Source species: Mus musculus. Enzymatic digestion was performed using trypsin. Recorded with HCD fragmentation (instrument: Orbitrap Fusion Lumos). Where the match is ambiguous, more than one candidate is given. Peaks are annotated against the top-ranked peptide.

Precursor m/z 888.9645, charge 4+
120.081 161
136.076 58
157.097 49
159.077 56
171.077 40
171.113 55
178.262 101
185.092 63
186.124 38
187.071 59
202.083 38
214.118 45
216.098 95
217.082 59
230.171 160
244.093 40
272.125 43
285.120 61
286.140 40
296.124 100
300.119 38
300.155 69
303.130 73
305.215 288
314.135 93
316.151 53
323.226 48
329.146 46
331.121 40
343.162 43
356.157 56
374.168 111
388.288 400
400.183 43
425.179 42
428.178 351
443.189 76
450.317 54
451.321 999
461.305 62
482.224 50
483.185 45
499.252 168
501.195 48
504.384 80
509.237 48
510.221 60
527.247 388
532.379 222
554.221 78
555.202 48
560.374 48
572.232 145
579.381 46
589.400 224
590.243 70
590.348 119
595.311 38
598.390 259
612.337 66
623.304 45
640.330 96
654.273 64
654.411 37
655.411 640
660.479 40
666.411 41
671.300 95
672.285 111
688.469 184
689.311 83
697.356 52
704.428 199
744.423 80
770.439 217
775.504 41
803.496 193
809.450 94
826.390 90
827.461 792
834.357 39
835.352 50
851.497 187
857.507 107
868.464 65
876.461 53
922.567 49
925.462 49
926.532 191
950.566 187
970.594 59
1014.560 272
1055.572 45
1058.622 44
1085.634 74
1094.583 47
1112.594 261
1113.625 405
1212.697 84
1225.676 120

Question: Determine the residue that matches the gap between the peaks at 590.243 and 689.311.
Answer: The observed gap, 99.068, agrees with the residue mass of valine (V), 99.068.

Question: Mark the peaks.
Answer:
451.321 → y(1)
827.461 → y(5)
655.411 → y(3)
527.247 → internal PSENV
428.178 → internal PSEN
305.215 → tag ion
1112.594 → y(8)
598.390 → y(2)
589.400 → internal GVK(tmtpro)
770.439 → y(4)
704.428 → internal DGVK(tmtpro)
926.532 → y(6)
688.469 → internal GVK(tmtpro)V
120.081 → Imm-F
572.232 → b(6)-H2O
1225.676 → y(9)
672.285 → b(7)-NH3
374.168 → b(4)
296.124 → internal PSE-H2O
640.330 → internal PSENVL
671.300 → b(7)-H2O
809.450 → y(5)-H2O
314.135 → internal PSE
689.311 → b(7)
443.189 → b(5)-H2O
303.130 → internal SNT
590.243 → b(6)
300.155 → internal LGE
285.120 → internal SNT-H2O
136.076 → Imm-Y
356.157 → b(4)-H2O
159.077 → b(2)
876.461 → y(14)++
316.151 → internal SEV
835.352 → b(8)-NH3
1094.583 → y(8)-H2O
329.146 → internal VGDG
1055.572 → y(7)
483.185 → internal YFDG
343.162 → internal ENV
272.125 → internal DGV
286.140 → internal GEV
834.357 → b(8)-H2O

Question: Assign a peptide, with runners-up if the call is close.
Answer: ASNTSEVYFDGVK(tmtpro)VPSENVLGEVGDGFK(tmtpro)
Estimated confidence: 99%

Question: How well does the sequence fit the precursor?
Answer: Against the calculated m/z of 888.9643, the error is +0.2 ppm.

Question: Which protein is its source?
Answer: Very long-chain specific acyl-CoA dehydrogenase, mitochondrial (Acadvl, P50544), residues 305 to 332.

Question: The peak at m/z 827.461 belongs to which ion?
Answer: The m/z 827.461 peak is y(5), meaning the last 5 residues (GDGFK), charge 1+.